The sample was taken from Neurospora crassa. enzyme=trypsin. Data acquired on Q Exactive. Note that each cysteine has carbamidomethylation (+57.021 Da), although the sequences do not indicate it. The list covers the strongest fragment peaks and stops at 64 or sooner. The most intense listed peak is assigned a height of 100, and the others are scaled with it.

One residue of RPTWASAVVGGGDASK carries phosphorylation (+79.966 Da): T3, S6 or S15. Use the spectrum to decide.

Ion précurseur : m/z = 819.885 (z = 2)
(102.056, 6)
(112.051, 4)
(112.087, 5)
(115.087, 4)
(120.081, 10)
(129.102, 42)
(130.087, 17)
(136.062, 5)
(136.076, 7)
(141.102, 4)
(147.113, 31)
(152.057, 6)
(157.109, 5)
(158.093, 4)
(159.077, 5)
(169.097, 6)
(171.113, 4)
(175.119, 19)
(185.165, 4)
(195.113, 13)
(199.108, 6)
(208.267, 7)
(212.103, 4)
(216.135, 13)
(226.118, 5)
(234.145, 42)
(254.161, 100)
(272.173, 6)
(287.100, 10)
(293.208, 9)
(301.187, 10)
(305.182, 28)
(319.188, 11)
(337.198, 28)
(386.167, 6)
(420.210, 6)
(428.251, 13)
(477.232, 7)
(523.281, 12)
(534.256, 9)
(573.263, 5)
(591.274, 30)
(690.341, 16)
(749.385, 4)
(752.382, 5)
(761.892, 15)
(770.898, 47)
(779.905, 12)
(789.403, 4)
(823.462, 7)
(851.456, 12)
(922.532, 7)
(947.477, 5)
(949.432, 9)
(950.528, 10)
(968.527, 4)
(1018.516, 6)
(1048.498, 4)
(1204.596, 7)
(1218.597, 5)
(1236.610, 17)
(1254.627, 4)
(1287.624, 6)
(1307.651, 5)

Compatible with y11 at 947.477, y12 at 1018.516 and y13 at 1204.596: T3. Not compatible: S6. On the basis of y2 at 234.145, y3 at 305.182 and y7 at 591.274, the site that fits is T3, not S15. The modification is located at T3, i.e. RPT[+79.9663]WASAVVGGGDASK.

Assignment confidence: secure
Marked peaks:
mz,ion
147.11,y1
234.15,y2
305.18,y3
420.21,y4
477.23,y5
534.26,y6
591.27,y7
690.34,y8
789.40,y9
947.48,y11
1018.52,y12
1204.60,y13
254.16,b2
949.43,b8
1048.50,b9
129.10,y1-H2O
130.09,y1-NH3
216.14,y2-H2O
573.26,y7-H2O
1287.62,y14-H3PO4
337.20,b3-H3PO4
523.28,b4-H3PO4
752.38,b7-H3PO4
851.46,b8-H3PO4
950.53,b9-H3PO4
1236.61,b13-H3PO4
1307.65,b14-H3PO4
770.90,parent-H3PO4++
159.08,int AS
171.11,int AV
287.10,int GGGD
112.09,immonium R-NH3